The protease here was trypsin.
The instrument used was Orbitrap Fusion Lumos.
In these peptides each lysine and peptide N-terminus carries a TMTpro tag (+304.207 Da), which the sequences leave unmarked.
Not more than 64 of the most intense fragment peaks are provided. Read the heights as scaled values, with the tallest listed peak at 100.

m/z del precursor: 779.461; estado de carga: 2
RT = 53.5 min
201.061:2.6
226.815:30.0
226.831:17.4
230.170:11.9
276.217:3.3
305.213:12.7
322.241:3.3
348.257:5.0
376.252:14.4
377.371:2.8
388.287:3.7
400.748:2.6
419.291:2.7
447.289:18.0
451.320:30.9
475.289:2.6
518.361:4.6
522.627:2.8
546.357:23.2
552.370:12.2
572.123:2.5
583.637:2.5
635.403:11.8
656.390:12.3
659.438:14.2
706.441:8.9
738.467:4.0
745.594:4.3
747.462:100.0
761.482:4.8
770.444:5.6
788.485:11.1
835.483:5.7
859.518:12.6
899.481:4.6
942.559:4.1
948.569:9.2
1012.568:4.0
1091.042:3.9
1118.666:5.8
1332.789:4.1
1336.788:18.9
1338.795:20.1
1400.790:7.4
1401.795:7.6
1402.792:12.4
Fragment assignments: 305.213 = whole tag | 348.257 = a1 | 376.252 = b1 | 419.291 = a2 | 447.289 = b2 | 451.320 = y1 | 518.361 = a3 | 546.357 = b3 | 552.370 = y2 | 635.403 = y3-64 | 659.438 = b4 | 706.441 = y4-64 | 747.462 = precursor-64(2+) | 770.444 = y4 | 788.485 = b5 | 835.483 = y5-64 | 859.518 = b6 | 899.481 = y5 | 942.559 = b7-64 | 948.569 = y6-64 | 1012.568 = y6 | 1118.666 = y8-64
Best hit: AAVIEAM(+15.99)TK
Match confidence: 99%
Not ruled out: none in contention
Mods: oxidation on M7
Formula: C56[13C]14H122N12[15N]4O20S
Share of listed intensity explained: 63%
Cleavages seen: 8 of 8
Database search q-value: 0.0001
Order not fixed by the main ion series: none